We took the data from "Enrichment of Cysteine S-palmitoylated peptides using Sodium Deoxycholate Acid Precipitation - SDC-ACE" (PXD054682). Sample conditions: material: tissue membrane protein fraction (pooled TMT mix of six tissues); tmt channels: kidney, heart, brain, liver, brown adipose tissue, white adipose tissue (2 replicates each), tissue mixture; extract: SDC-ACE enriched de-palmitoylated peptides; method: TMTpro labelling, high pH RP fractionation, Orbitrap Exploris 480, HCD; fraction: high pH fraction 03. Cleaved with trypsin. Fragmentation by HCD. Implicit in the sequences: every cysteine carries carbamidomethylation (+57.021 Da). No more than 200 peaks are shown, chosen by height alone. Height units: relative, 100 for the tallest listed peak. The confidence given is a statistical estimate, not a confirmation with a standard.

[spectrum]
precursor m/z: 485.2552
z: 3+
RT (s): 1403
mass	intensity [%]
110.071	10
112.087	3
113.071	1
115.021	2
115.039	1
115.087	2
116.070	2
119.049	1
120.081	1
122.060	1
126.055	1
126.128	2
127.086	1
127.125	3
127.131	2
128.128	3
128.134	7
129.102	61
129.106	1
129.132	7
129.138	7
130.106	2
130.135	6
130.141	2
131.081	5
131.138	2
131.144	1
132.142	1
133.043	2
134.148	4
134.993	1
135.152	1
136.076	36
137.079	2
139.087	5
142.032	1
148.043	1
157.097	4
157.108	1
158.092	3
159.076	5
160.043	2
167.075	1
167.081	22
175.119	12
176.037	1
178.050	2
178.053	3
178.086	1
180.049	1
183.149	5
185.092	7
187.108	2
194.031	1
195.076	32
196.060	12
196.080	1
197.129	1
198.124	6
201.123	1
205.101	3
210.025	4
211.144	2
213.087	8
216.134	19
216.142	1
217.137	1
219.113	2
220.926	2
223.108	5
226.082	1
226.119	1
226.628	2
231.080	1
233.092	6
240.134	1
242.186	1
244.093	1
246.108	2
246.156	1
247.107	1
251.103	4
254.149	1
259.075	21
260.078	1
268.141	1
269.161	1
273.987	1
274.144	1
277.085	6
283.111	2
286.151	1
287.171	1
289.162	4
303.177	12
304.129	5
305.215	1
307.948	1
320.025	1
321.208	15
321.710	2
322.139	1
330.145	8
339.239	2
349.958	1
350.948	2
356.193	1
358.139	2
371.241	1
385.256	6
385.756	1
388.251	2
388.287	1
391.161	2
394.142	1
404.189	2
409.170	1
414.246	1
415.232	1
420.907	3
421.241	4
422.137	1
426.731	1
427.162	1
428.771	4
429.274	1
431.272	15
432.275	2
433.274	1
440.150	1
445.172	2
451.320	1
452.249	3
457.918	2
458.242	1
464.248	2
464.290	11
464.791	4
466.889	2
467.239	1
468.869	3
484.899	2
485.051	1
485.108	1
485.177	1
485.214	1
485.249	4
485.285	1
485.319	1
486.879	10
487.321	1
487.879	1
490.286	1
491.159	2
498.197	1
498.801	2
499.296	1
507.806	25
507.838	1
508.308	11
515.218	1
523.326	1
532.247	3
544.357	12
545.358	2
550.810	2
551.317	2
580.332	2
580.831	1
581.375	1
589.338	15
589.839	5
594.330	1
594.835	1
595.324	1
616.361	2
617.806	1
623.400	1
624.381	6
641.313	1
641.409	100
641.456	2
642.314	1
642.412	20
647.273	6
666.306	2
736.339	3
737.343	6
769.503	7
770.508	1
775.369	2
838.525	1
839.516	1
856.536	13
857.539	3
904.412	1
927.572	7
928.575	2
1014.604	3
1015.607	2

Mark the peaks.
* 175.119 = y1
* 246.156 = y2
* 303.177 = y3
* 431.272 = y4
* 216.142 = y4(2+)
* 544.357 = y5
* 641.409 = y6
* 321.208 = y6(2+)
* 769.503 = y7
* 385.256 = y7(2+)
* 856.536 = y8
* 428.771 = y8(2+)
* 927.572 = y9
* 464.290 = y9(2+)
* 1014.604 = y10
* 507.806 = y10(2+)
* 589.338 = y11(2+)
* 277.085 = b2
* 440.150 = b3
* 157.108 = y1-H2O
* 158.092 = y1-NH3
* 286.151 = y3-NH3
* 414.246 = y4-NH3
* 624.381 = y6-NH3
* 838.525 = y8-H2O
* 839.516 = y8-NH3
* 498.801 = y10-H2O(2+)
* 499.296 = y10-NH3(2+)
* 580.332 = y11-H2O(2+)
* 213.087 = b2-CH4SO
* 259.075 = b2-H2O
* 422.137 = b3-H2O
* 131.081 = internal SA-CO
* 159.076 = internal SA
* 183.149 = internal PL-CO
* 198.124 = internal SK-H2O
* 211.144 = internal PL
* 216.134 = internal SK
* 223.108 = internal YS-CO
* 233.092 = internal YS-H2O
* 242.186 = internal LK
* 246.108 = internal SAS
* 251.103 = internal YS
* 269.161 = internal ASK-H2O
* 287.171 = internal ASK
* 304.129 = internal YSA-H2O
* 322.139 = internal YSA
* 339.239 = internal KPL
* 409.170 = internal YSAS
* 112.087 = imm R-NH3
* 136.076 = imm Y
* 137.079 = imm Y isotope
* 217.137 = internal SK isotope
* 260.078 = b2-H2O isotope
* 321.710 = y6(2+) isotope
* 385.756 = y7(2+) isotope
* 429.274 = y8(2+) isotope
* 432.275 = y4 isotope
* 433.274 = y4 2nd isotope
* 464.791 = y9(2+) isotope
* 508.308 = y10(2+) isotope
* 545.358 = y5 isotope
* 580.831 = y11-H2O(2+) isotope
* 589.839 = y11(2+) isotope
* 642.412 = y6 isotope
* 770.508 = y7 isotope
* 857.539 = y8 isotope
* 928.575 = y9 isotope
* 1015.607 = y10 isotope

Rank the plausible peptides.
EM[Oxidation]YSASKPLKGAR
Estimated probability: 99%

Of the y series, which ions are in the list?
y1, y2, y3, y4, y5, y6, y7, y8, y9, y10 and y11.

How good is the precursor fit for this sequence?
By calculation the m/z is 485.2538, which means an error of +2.9 ppm.

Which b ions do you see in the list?
b2 and b3.

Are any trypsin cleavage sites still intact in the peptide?
Yes: after K10 (1 in all).